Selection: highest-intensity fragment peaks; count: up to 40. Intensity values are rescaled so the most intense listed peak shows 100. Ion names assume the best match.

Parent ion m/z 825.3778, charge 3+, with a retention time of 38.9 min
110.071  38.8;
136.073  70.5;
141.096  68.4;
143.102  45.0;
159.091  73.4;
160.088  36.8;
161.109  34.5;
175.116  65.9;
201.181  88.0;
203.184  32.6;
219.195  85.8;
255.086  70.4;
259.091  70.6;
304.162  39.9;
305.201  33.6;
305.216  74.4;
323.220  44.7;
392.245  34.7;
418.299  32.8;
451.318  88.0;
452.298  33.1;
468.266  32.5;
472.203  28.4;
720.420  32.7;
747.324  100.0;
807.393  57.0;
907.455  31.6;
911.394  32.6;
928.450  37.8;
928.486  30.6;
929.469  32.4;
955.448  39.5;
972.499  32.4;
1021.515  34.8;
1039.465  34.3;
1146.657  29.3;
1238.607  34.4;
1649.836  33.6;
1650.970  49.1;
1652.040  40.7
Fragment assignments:
175.116 → y1
747.324 → y7
392.245 → b1
807.393 → b6
136.073 → imm(Y)
159.091 → imm(W)
What it could be:
  [iTRAQ8plex]-SN[Ammonia-loss]GFGGVDLDWEYPSSDADR (unlikely, 35%)
Neutral mass: 2473.112 Da

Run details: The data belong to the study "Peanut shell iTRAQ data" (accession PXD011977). Sample species: Arachis hypogaea. Sample details: run type: fraction series; material: shell; extract: high-pH reversed-phase peptide fraction; itraq channels: mixed treatment conditions. Digestion enzyme: trypsin. Acquisition instrument: TripleTOF 5600.